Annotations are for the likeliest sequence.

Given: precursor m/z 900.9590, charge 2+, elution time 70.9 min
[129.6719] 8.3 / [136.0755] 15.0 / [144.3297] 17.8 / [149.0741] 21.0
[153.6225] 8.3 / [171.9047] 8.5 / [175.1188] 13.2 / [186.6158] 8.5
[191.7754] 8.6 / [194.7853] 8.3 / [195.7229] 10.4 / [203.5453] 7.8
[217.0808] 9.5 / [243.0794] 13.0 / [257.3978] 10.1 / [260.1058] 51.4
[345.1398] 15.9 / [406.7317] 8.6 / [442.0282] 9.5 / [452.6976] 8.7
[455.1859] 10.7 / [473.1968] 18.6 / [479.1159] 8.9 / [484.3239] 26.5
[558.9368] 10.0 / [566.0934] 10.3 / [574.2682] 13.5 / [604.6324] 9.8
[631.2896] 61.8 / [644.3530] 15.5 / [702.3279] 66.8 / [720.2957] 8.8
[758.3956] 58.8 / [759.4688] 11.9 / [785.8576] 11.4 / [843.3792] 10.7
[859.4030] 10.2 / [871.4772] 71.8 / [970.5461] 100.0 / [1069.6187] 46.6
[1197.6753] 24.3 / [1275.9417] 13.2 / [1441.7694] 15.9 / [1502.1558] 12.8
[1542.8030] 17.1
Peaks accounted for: 175.1188 y1; 217.0808 int(TD); 243.0794 b2-17; 260.1058 b2; 345.1398 int(QTD); 473.1968 int(QTDQ); 484.3239 y4; 644.3530 y5; 758.3956 y6; 871.4772 y7; 970.5461 y8; 1069.6187 y9; 1197.6753 y10
Hits:
* MQTDQQVVINC[Carbamidomethyl]PIVR 99%
Modified residues: carbamidomethylation on C11
Calculated monoisotopic mass: 1799.9022 Da
Intensity explained: 50%
Bond coverage: 9 of 14
Residues the ladder does not order: M1-Q2, T3-Q5, P12-V14

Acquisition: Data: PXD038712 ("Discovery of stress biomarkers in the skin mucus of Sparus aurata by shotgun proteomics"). organism=Sparus aurata. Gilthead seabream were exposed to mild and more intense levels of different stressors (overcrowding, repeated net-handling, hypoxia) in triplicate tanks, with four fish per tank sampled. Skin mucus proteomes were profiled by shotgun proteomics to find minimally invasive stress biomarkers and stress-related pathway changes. Sample details: material: skin mucus; treatment: hypoxia. Protein digestion was performed with trypsin. Instrument of acquisition: Q Exactive.